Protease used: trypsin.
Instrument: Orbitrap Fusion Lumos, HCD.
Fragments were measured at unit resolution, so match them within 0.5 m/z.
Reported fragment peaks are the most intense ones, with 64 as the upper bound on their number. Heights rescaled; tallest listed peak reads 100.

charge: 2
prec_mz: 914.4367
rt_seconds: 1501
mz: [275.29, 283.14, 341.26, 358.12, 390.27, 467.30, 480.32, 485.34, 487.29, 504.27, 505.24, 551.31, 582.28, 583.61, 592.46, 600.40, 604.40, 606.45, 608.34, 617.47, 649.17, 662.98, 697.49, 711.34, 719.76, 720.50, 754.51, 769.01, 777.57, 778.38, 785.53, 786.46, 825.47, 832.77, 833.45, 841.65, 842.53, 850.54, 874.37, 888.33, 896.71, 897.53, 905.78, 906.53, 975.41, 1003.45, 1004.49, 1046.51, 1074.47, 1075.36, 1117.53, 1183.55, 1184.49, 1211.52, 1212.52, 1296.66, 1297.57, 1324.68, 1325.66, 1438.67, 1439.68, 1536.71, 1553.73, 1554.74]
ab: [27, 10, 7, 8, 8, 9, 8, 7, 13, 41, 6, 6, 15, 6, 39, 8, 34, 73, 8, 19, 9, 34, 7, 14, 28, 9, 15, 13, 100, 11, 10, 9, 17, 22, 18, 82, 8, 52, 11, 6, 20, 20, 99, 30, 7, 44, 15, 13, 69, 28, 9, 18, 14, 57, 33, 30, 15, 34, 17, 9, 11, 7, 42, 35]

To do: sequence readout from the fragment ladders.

The 2+ precursor ion, m/z 914.4367, has neutral mass 1826.859 Da.

y ions read from the C-terminal end; the starting point is water plus a proton (19.018):
y2 275.29: +256.27 = maybe K/Q + K/Q
y3 390.27: +114.98 = D
y4 504.27: +114.00 = N
y5 617.47: +113.20 = L/I
y6 754.51: +137.04 = H
y7 825.47: +70.96 = A
y9 1117.53: +292.06 = a gap consistent with E + Y
Step from the final y ion to the whole peptide (MH+): 710.34 = a gap of unknown composition

b ladder, starting at 1.007 for a proton, read from the N-terminus:
b(n) 467.30: +466.29 = a gap of unknown composition
b(n) 582.28: +114.98 = D
b(n) 711.34: +129.06 = E
b(n) 874.37: +163.03 = Y
b(n) 1003.45: +129.08 = E
b(n) 1074.47: +71.02 = A
b(n) 1211.52: +137.05 = H
b(n) 1324.68: +113.16 = L/I
b(n) 1438.67: +113.99 = N
b(n) 1553.73: +115.06 = D
Spacing between the final b ion and MH+ minus water: 256.13 = maybe K/Q + K/Q

Result: (466.29 Da)DEYEAHLND(256.27 Da), incomplete where a mass is shown. Read L as L or I.

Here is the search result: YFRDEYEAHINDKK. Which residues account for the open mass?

- YFR: calculated 466.233, observed 466.29
- KK: calculated 256.190, observed 256.27
Its calculated mass is 1826.859 Da, and the precursor gives 1826.859.

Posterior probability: 99%
Identified fragments: 275.29 [y(2)], 390.27 [y(3)], 504.27 [y(4)], 617.47 [y(5)], 754.51 [y(6)], 825.47 [y(7)], 1117.53 [y(9)], 467.30 [b(3)], 582.28 [b(4)], 711.34 [b(5)], 874.37 [b(6)], 1003.45 [b(7)], 1074.47 [b(8)], 1211.52 [b(9)], 606.45 [b(9)^2+], 1324.68 [b(10)], 662.98 [b(10)^2+], 1438.67 [b(11)], 1553.73 [b(12)], 777.57 [b(12)^2+], 841.65 [b(13)^2+], 487.29 [y(4)-NH3], 600.40 [y(5)-NH3], 1536.71 [b(12)-NH3], 283.14 [a(2)], 975.41 [a(7)], 1046.51 [a(8)], 1183.55 [a(9)], 1296.66 [a(10)], 905.78 [parent-H2O^2+], 505.24 [y(4) isotope], 1004.49 [b(7) isotope], 1075.36 [b(8) isotope], 1212.52 [b(9) isotope], 1325.66 [b(10) isotope], 1554.74 [b(12) isotope]